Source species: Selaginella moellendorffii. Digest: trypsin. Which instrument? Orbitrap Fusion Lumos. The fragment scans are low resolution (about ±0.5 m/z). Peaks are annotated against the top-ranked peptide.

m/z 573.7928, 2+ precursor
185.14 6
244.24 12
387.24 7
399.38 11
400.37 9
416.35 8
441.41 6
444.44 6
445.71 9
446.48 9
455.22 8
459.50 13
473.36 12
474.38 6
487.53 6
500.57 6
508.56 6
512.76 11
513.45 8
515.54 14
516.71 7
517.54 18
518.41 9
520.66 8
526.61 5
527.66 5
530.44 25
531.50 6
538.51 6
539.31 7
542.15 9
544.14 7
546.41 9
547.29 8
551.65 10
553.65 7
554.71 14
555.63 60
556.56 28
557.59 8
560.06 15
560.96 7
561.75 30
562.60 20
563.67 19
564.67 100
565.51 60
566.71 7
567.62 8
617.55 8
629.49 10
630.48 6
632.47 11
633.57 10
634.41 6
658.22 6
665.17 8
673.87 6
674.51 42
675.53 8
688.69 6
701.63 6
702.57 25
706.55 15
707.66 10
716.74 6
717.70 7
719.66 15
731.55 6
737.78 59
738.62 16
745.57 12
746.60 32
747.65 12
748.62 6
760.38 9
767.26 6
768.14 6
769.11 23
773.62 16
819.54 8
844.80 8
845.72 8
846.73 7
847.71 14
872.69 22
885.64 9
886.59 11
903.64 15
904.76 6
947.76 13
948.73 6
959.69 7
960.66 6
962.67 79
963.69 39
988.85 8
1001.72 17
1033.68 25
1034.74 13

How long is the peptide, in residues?
Peptide length = 10 residues.

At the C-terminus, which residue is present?
Residue: lysine (K).

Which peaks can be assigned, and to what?
m/z 244.24: y(2)+ +PK
m/z 416.35: y(4)+ +TA
m/z 530.44: y(5)+ +N
m/z 629.49: y(6)+ +V
m/z 847.71: y(7)+ +W[+31.9898]
m/z 962.67: y(8)+ +D
m/z 1033.68: y(9)+ +A
m/z 517.54: y(9)++
m/z 185.14: b(2)+ +IA
m/z 617.55: b(5)+ +DW[+31.9898]V
m/z 731.55: b(6)+ +N
m/z 903.64: b(8)+ +TA
m/z 399.38: y(4)-NH3+
m/z 513.45: y(5)-NH3+
m/z 885.64: b(8)-H2O+
m/z 886.59: b(8)-NH3+
m/z 564.67: precursor-H2O++
m/z 531.50: y(5)+ M+1
m/z 904.76: b(8)+ M+1
m/z 963.69: y(8)+ M+1
m/z 1034.74: y(9)+ M+1

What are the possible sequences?
IADW[+31.9898]VNTAPK 0.90

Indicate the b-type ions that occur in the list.
b2, b5, b6 and b8.

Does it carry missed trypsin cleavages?
No missed sites.

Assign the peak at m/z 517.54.
The identity of the m/z 517.54 peak is y(9)++: the last 9 residues (ADWVNTAPK), charge 2+.

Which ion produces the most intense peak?
m/z 564.67 is identified as precursor-H2O++, representing the whole peptide after loss of water.